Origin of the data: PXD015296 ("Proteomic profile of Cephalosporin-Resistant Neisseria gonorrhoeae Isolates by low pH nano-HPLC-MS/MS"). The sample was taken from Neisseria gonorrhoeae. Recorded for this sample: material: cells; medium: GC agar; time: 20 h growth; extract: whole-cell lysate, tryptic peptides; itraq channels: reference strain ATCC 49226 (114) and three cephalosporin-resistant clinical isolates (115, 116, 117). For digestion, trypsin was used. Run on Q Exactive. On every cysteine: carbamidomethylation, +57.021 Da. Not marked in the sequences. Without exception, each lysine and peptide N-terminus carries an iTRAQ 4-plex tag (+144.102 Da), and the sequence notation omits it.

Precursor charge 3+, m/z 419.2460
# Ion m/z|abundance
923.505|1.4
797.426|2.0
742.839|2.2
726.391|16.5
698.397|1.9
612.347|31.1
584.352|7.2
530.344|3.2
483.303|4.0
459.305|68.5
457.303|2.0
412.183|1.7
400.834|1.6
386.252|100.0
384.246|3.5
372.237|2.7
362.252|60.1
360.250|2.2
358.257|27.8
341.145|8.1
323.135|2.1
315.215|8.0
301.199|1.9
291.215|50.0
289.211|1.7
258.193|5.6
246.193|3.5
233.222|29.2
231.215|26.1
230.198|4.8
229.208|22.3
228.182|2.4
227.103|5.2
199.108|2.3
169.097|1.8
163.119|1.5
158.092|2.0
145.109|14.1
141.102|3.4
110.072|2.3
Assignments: 291.215 y1 +K; 362.252 y2 +A; 459.305 y3 +P; 530.344 y4 +A; 258.193 b1 +I; 315.215 b2 +G; 386.252 b3 +A; 483.303 b4 +P; 612.347 b5 +E; 726.391 b6 +N; 797.426 b7 +A; 923.505 y8-H2O; 230.198 a1; 358.257 a3; 584.352 a5; 698.397 a6; 141.102 int. AP-CO; 169.097 int. AP; 199.108 int. PE-CO; 227.103 int. PE; 323.135 int. PEN-H2O; 341.145 int. PEN; 412.183 int. APEN; 145.109 whole tag
Likeliest peptide: IGAPENAPAK
Reliability: 99%
PTMs: only the fixed ones
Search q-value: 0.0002
Precursor neutral mass: 1254.716 Da
Order not fixed by the main ion series: none